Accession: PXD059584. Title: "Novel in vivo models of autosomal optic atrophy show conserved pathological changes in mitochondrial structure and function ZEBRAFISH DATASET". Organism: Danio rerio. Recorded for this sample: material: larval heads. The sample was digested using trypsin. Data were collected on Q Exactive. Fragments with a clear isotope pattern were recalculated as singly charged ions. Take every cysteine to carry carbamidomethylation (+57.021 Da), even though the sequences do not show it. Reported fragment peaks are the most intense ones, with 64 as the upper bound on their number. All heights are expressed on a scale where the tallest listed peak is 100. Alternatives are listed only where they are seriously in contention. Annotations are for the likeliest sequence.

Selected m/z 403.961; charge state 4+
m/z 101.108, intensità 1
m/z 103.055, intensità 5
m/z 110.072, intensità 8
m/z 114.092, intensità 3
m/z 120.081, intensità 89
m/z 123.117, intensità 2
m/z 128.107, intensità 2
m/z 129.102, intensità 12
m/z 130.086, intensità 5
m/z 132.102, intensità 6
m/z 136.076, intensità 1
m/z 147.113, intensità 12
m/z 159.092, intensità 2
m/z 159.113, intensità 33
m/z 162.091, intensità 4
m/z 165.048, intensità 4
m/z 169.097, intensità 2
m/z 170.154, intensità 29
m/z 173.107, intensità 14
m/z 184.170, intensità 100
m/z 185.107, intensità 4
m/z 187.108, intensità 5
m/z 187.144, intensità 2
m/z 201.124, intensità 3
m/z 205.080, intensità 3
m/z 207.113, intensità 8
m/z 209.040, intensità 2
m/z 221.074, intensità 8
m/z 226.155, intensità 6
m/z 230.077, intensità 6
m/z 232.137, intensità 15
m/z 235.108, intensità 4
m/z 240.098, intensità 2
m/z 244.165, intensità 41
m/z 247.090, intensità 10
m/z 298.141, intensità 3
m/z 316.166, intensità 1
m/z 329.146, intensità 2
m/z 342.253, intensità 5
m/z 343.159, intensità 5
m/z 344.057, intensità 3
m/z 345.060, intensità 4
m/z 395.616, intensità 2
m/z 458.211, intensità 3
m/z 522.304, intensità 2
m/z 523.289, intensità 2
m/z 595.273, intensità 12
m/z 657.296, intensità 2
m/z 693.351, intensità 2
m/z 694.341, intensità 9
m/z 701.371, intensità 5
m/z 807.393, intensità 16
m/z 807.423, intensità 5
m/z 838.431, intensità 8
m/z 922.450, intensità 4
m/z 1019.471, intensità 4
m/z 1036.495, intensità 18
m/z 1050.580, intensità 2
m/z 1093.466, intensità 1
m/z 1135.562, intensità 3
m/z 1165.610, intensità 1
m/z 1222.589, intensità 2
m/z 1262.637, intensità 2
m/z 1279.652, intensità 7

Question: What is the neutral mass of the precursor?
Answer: (m/z − 1.00728) × 4 = 1611.815 Da.

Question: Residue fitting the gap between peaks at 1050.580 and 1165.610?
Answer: Peak-to-peak difference 115.030; matches aspartate (D), residue mass 115.027.

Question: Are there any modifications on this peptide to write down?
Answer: Nope.

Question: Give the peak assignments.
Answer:
* 147.113 = y1
* 244.165 = y2
* 701.371 = y5
* 838.431 = y6
* 1050.580 = y8
* 1165.610 = y9
* 1279.652 = y10
* 235.108 = b2
* 129.102 = y1-18
* 130.086 = y1-17
* 226.155 = y2-18
* 1262.637 = y10-17
* 316.166 = b3-18
* 207.113 = a2
* 329.146 = internal VND
* 343.159 = internal NDL
* 458.211 = internal WRD
* 595.273 = internal HWRD
* 101.108 = immonium K
* 110.072 = immonium H
* 120.081 = immonium F
* 159.092 = immonium W

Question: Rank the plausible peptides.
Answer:
#1 FSVNDLVHWRDPK - 0.99

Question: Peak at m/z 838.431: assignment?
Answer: m/z 838.431, ion y6, the last 6 residues (HWRDPK), charge 1+.

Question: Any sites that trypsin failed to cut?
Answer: Uncut after R10; total 1.

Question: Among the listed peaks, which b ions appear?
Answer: b2.

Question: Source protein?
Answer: Reticulon (rtn3, Q7ZUD6), residues 30 to 42.